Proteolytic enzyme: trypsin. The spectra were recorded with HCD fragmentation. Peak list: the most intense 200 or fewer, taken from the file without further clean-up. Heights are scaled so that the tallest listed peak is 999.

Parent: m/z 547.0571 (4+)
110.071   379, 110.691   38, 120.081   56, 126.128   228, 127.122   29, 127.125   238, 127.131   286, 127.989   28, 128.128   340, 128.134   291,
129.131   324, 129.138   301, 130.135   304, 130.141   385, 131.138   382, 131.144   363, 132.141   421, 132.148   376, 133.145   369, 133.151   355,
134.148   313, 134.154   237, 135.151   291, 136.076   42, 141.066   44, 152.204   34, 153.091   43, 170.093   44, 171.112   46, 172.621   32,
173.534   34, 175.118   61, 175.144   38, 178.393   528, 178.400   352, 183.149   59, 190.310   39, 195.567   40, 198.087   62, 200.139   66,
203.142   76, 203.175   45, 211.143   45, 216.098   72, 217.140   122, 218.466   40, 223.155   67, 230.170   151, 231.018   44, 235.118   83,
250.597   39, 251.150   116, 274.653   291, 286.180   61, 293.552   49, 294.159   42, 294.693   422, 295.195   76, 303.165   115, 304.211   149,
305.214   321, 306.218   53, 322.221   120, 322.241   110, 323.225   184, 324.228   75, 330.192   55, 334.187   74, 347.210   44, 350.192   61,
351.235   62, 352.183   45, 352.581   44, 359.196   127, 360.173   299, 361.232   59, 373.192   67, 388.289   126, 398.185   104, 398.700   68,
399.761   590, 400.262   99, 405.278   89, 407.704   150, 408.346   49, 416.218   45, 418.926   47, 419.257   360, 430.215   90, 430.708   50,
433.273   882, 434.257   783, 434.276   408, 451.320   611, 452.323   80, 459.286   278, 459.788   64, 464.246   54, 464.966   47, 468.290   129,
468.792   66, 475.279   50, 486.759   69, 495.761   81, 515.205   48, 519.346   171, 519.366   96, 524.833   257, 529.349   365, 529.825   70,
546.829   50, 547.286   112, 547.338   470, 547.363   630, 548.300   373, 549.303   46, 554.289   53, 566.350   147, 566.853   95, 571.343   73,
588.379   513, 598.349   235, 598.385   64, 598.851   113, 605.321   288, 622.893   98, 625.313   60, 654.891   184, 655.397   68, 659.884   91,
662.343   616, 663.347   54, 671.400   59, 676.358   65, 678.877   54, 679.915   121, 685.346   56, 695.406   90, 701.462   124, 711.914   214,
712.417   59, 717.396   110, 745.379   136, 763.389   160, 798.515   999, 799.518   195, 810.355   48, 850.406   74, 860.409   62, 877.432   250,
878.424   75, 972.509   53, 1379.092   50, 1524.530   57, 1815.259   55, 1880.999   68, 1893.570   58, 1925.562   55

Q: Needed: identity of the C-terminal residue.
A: Lysine (K)

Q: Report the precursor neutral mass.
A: 2184.199 Da, which is the difference m/z − 1.00728 multiplied by 4.

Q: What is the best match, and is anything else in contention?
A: [+304.2071]-QDGGTNLM[+15.9949]LHPLHK[+304.2071]
Reliability: 0.99

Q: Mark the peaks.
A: 110.071 imm. H; 126.128 reporter; 127.122 reporter; 127.125 reporter; 127.131 reporter; 128.128 reporter; 128.134 reporter; 129.131 reporter; 129.138 reporter; 130.135 reporter; 130.141 reporter; 131.138 reporter; 131.144 reporter; 132.141 reporter; 132.148 reporter; 133.145 reporter; 133.151 reporter; 134.148 reporter; 134.154 reporter; 135.151 reporter; 183.149 internal PL-CO; 198.087 internal TN-H2O; 211.143 internal PL; 216.098 internal TN; 223.155 internal LH-CO; 235.118 internal HP; 251.150 internal LH; 286.180 y2-NH3++; 294.693 y2++; 295.195 y2++ M+1; 305.214 whole tag; 306.218 whole tag M+1; 351.235 y3++; 398.185 internal M[+15.9949]LH; 399.761 y4++; 400.262 y4++ M+1; 405.278 a1+; 433.273 b1+; 434.276 b1+ M+1; 451.320 y1+; 452.323 y1+ M+1; 468.290 y5++; 468.792 y5++ M+1; 524.833 y6++; 566.350 y7-CH4SO++; 566.853 y7-CH4SO++ M+1; 588.379 y2+; 598.349 y7++; 598.851 y7++ M+1; 605.321 b3+; 622.893 y8-CH4SO++; 654.891 y8++; 655.397 y8++ M+1; 662.343 b4+; 663.347 b4+ M+1; 679.915 y9-CH4SO++; 685.346 b10-H2O++; 701.462 y3+; 711.914 y9++; 712.417 y9++ M+1; 745.379 b5-H2O+; 763.389 b5+; 798.515 y4+; 799.518 y4+ M+1; 860.409 b6-NH3+; 877.432 b6+; 972.509 b7-H2O+